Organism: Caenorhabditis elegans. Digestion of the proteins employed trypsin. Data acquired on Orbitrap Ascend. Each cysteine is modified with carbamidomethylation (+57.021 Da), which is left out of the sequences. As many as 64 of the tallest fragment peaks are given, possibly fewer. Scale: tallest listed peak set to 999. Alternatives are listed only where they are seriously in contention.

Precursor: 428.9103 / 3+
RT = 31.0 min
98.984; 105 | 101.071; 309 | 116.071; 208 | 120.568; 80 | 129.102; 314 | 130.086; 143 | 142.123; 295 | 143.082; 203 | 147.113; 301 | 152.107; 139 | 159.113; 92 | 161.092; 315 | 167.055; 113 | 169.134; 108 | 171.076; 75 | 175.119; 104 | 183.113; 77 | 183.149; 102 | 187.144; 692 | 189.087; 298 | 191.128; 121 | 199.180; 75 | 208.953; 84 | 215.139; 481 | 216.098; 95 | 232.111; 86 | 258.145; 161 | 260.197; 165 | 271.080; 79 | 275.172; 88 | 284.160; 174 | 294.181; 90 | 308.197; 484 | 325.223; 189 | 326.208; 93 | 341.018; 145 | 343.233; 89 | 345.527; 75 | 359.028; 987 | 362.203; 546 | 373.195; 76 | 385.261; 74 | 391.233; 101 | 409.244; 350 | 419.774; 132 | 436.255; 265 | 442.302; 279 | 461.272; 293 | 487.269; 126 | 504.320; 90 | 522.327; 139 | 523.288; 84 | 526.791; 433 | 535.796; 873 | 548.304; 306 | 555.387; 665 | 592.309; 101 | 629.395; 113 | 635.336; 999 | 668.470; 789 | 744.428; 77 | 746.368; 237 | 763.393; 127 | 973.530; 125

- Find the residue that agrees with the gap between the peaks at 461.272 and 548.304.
  Peak-to-peak difference 87.032; matches serine (S), residue mass 87.032.

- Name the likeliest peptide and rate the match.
    LTPPLQSSVSQK: confident

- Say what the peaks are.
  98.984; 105 ? | 101.071; 309 immonium Q | 116.071; 208 ? | 120.568; 80 ? | 129.102; 314 y1-H2O | 130.086; 143 y1-NH3 | 142.123; 295 ? | 143.082; 203 ? | 147.113; 301 y1 | 152.107; 139 ? | 159.113; 92 ? | 161.092; 315 ? | 167.055; 113 ? | 169.134; 108 ? | 171.076; 75 ? | 175.119; 104 ? | 183.113; 77 ? | 183.149; 102 ? | 187.144; 692 a2 | 189.087; 298 ? | 191.128; 121 ? | 199.180; 75 ? | 208.953; 84 ? | 215.139; 481 b2 | 216.098; 95 int. QS | 232.111; 86 ? | 258.145; 161 y2-NH3 | 260.197; 165 ? | 271.080; 79 ? | 275.172; 88 y2 | 284.160; 174 ? | 294.181; 90 b3-H2O | 308.197; 484 int. PPL | 325.223; 189 ? | 326.208; 93 ? | 341.018; 145 ? | 343.233; 89 ? | 345.527; 75 ? | 359.028; 987 ? | 362.203; 546 y3 | 373.195; 76 y7-H2O^2 | 385.261; 74 ? | 391.233; 101 b4-H2O | 409.244; 350 b4 | 419.774; 132 ? | 436.255; 265 int. PPLQ | 442.302; 279 ? | 461.272; 293 y4 | 487.269; 126 y9^2 | 504.320; 90 b5-H2O | 522.327; 139 b5 | 523.288; 84 int. PPLQS | 526.791; 433 y10-H2O^2 | 535.796; 873 y10^2 | 548.304; 306 y5 | 555.387; 665 ? | 592.309; 101 ? | 629.395; 113 ? | 635.336; 999 y6 | 668.470; 789 ? | 744.428; 77 ? | 746.368; 237 y7-NH3 | 763.393; 127 y7 | 973.530; 125 y9

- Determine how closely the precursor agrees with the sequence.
  theoretical_mz=428.9101; error=+0.4 ppm.

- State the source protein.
  Condensin complex subunit dpy-26 (dpy-26, G5EGE9), residues 432 to 443.

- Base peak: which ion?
  The ion at m/z 635.336 is y6, corresponding to the last 6 residues (SSVSQK), charge 1+.